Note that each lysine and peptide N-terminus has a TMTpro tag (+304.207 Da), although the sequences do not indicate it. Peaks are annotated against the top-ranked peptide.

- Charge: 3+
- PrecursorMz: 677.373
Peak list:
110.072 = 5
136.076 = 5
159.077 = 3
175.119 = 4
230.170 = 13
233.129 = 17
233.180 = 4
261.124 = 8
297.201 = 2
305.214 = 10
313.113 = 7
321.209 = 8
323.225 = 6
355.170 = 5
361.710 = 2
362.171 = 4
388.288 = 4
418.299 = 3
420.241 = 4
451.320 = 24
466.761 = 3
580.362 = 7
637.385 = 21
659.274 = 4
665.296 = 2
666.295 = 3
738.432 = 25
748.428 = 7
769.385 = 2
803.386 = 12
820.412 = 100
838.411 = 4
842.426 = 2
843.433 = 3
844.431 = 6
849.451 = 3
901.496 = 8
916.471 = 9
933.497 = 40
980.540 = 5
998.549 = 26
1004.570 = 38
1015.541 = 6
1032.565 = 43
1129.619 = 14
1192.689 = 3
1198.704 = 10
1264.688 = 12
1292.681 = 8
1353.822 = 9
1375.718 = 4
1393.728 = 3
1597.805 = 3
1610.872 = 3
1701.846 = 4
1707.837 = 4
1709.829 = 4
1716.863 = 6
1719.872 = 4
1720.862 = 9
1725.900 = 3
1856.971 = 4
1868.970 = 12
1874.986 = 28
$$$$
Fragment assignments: 451.320 (y1); 580.362 (y2); 637.385 (y3); 738.432 (y4); 901.496 (y5); 998.549 (y6); 1610.872 (y11); 420.241 (b1); 820.412 (b4); 933.497 (b5); 1032.565 (b6); 1129.619 (b7); 1292.681 (b8); 1393.728 (b9); 980.540 (y6-H2O); 1192.689 (y8-H2O); 803.386 (b4-NH3); 916.471 (b5-NH3); 1015.541 (b6-NH3); 1375.718 (b9-H2O); 1004.570 (a6); 1264.688 (a8); 159.077 (internal-TG); 233.129 (internal-PY-CO); 261.124 (internal-PY); 362.171 (internal-PYT); 136.076 (Imm-Y); 305.214 (cleaved tag)
Sequence: DREDLVPYTGEK [near certain, 99%]
PTMs: only the fixed ones
Bond coverage: 9 of 11
Order not fixed by the main ion series: R2-D4

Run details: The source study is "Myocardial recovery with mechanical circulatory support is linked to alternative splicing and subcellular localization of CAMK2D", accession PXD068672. Material from Homo sapiens was analysed. SP3 digestion with Lys-C/trypsin, serial TiO2 then Fe-NTA phosphopeptide enrichment, TMTpro labelling, high-pH reversed-phase fractionation into 12 fractions, nanoLC C18 on Q Exactive HF-X, MS2 by HCD. Recorded for this sample: material: left ventricular myocardium. The peptides result from digestion with trypsin. Analysis was carried out on Q Exactive HF-X. These are deconvoluted peaks, so an ion of higher charge, the precursor included, can appear at its 1+ m/z.